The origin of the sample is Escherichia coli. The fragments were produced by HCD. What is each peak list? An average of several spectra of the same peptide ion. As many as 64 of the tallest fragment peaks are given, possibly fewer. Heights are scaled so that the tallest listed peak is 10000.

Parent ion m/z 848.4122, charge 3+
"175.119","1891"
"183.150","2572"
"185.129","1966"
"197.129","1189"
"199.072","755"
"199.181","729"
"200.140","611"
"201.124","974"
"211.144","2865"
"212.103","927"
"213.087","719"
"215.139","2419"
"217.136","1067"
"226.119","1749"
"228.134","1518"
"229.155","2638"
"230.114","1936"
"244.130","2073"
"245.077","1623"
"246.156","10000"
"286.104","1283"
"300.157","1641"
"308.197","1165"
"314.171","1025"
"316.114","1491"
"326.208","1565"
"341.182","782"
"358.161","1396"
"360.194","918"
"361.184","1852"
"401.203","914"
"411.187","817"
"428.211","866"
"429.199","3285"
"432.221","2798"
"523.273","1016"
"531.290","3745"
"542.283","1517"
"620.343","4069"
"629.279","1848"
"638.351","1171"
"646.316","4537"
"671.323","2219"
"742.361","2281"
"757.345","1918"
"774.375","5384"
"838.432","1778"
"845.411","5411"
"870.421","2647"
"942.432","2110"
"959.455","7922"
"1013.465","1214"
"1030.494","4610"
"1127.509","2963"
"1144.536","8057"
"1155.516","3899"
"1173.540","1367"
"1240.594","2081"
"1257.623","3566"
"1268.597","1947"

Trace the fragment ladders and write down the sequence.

In neutral form, the 3+ precursor at m/z 848.4122 has a mass of 2542.215 Da.

Stepping through the y ions from the C-terminus, beginning from water plus a proton (19.018):
y1 175.119: +156.101 = R
y2 246.156: +71.037 = A
y3 361.184: +115.028 = D
y4 432.221: +71.037 = A
y5 531.290: +99.069 = V
y6 646.316: +115.026 = D
y7 774.375: +128.059 = Q
y8 845.411: +71.036 = A
y9 959.455: +114.044 = N
y10 1030.494: +71.039 = A
y11 1144.536: +114.042 = N
y12 1257.623: +113.087 = L/I
Difference between MH+ and the last y ion: 1285.60 = a gap, not read here

b ions read from the N-terminal end; the starting point is a proton (1.007):
b2 185.129: +184.122 = a gap that may be A + L/I (this step gives no order)
b3 300.157: +115.028 = D
b4 429.199: +129.042 = E
b5 542.283: +113.084 = L/I
b6 671.323: +129.040 = E
b7 742.361: +71.038 = A
b8 870.421: +128.060 = Q
b? 1173.540: +303.119 = a gap that may be M(+15.99) + R (this step gives no order)

From b 1173.540, y 1257.623 and the neutral mass: 113.07 = L/I

These steps get as far as [184.122 Da]DELEAQ[303.119 Da]LLNANAQDVADAR, leaving the gaps open. Any L could be I.

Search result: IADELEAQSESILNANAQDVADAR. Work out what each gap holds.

184.122 = IA (calculated 184.121)
303.119 = SES (calculated 303.107)
Total: 2542.215 Da calculated, 2542.215 Da from the precursor.

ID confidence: 99%
Identified fragments: y2 at 246.156, y11 at 1144.536, y9 at 959.455, y8 at 845.411, y7 at 774.375, y10 at 1030.494, y6 at 646.316, b11-H2O at 1155.516, y5 at 531.290, y12 at 1257.623, b4 at 429.199, y11-NH3 at 1127.509, y4 at 432.221, b8 at 870.421, b7 at 742.361, b6 at 671.323, y9-NH3 at 942.432, y12-NH3 at 1240.594, b2 at 185.129, b12-H2O at 1268.597, y7-NH3 at 757.345, y1 at 175.119, y3 at 361.184, b3 at 300.157, int. DE at 245.077, int. LN at 228.134, b5 at 542.283, int. ADE at 316.114, int. DEL at 358.161, b11 at 1173.540, y10-NH3 at 1013.465, int. LEA at 314.171, int. SI at 201.124, a4 at 401.203, b4-H2O at 411.187, int. LN-CO at 200.140